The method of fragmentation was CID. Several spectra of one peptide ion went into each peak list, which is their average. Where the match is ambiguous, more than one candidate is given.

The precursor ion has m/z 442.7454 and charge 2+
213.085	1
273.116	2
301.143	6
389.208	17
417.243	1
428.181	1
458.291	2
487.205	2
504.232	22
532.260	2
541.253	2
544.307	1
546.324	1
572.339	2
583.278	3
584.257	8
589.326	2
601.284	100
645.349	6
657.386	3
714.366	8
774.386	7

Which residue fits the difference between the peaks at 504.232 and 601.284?
Observed difference: 97.052. Matching residue: proline (P). Residue mass: 97.053.

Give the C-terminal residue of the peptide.
R = arginine.

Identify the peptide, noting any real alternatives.
GLIPDVDR
How sure: 99%
Also possible: none close

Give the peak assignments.
* 213.085 = internal PD
* 273.116 = y2-NH3
* 301.143 = y5++
* 389.208 = y3
* 487.205 = y4-NH3
* 504.232 = y4
* 583.278 = y5-H2O
* 584.257 = y5-NH3
* 601.284 = y5
* 714.366 = y6